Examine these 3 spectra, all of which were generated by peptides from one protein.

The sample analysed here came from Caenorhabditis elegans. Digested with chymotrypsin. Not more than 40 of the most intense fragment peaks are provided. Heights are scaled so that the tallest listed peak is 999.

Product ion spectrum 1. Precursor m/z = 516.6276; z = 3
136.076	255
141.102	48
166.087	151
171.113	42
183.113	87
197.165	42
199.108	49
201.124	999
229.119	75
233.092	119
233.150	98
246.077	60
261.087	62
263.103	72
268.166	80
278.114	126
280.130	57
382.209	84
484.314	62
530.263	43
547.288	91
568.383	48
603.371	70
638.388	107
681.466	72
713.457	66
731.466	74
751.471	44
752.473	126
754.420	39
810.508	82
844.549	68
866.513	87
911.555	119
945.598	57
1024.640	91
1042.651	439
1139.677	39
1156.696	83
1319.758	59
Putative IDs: {"DLYNPTIKKIETL": 0.99}
Matched peaks:
136.076	255	immonium Y
141.102	48	none
166.087	151	none
171.113	42	int. PT-CO
183.113	87	none
197.165	42	none
199.108	49	int. PT
201.124	999	a2
229.119	75	b2
233.092	119	none
233.150	98	y2
246.077	60	none
261.087	62	none
263.103	72	none
268.166	80	none
278.114	126	int. YN
280.130	57	none
382.209	84	none
484.314	62	none
530.263	43	none
547.288	91	none
568.383	48	int. PTIKK
603.371	70	y5
638.388	107	none
681.466	72	int. PTIKKI
713.457	66	y6-H2O
731.466	74	y6
751.471	44	none
752.473	126	none
754.420	39	none
810.508	82	none
844.549	68	y7
866.513	87	none
911.555	119	none
945.598	57	y8
1024.640	91	y9-H2O
1042.651	439	y9
1139.677	39	y10-NH3
1156.696	83	y10
1319.758	59	y11

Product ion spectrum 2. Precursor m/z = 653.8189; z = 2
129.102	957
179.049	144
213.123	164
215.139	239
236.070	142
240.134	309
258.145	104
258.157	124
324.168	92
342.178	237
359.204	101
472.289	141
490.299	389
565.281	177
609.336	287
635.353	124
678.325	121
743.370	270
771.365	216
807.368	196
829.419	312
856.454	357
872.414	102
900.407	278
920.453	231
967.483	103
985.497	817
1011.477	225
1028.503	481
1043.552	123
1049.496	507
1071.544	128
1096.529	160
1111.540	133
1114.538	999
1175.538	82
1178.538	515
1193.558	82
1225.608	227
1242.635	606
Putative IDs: {"KEELERQDM(+15.99)L": 0.99}
Matched peaks:
129.102	957	none
179.049	144	none
213.123	164	none
215.139	239	y2-CH4SO
236.070	142	none
240.134	309	b2-H2O
258.145	104	b2
258.157	124	none
324.168	92	none
342.178	237	none
359.204	101	none
472.289	141	none
490.299	389	none
565.281	177	none
609.336	287	none
635.353	124	none
678.325	121	y5
743.370	270	y6-CH4SO
771.365	216	none
807.368	196	y6
829.419	312	none
856.454	357	y7-CH4SO
872.414	102	none
900.407	278	none
920.453	231	y7
967.483	103	none
985.497	817	y8-CH4SO
1011.477	225	b8-NH3
1028.503	481	b8
1043.552	123	none
1049.496	507	y8
1071.544	128	none
1096.529	160	none
1111.540	133	b9-CH4SO
1114.538	999	y9-CH4SO
1175.538	82	b9
1178.538	515	y9
1193.558	82	none
1225.608	227	none
1242.635	606	none

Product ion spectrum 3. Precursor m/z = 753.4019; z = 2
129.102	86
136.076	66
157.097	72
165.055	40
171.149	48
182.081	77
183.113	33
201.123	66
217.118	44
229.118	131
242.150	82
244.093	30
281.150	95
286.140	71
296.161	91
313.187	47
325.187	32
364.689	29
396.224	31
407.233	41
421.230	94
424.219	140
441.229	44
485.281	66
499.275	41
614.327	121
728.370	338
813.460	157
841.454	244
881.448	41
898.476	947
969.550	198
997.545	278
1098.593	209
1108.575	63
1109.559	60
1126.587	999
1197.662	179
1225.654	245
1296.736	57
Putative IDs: {"RNTIENIGVEVVY": 0.99}
Matched peaks:
129.102	86	int. GV-CO
136.076	66	immonium Y
157.097	72	int. GV
165.055	40	none
171.149	48	none
182.081	77	y1
183.113	33	none
201.123	66	int. VE-CO
217.118	44	none
229.118	131	int. VE
242.150	82	none
244.093	30	int. EN
281.150	95	y2
286.140	71	int. GVE
296.161	91	none
313.187	47	none
325.187	32	none
364.689	29	b6²⁺
396.224	31	none
407.233	41	none
421.230	94	b7²⁺
424.219	140	none
441.229	44	b8-NH3²⁺
485.281	66	b4
499.275	41	b9²⁺
614.327	121	b5
728.370	338	b6
813.460	157	a7
841.454	244	b7
881.448	41	b8-NH3
898.476	947	b8
969.550	198	a9
997.545	278	b9
1098.593	209	a10
1108.575	63	b10-H2O
1109.559	60	b10-NH3
1126.587	999	b10
1197.662	179	a11
1225.654	245	b11
1296.736	57	none

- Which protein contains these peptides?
  Large ribosomal subunit protein bL19m (mrpl-19, Q95Y83).

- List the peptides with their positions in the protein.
  KEELERQDML (65-74), RNTIENIGVEVVY (126-138), DLYNPTIKKIETL (139-151).

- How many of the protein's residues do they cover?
  That is 36 of 288 residues, so 12%.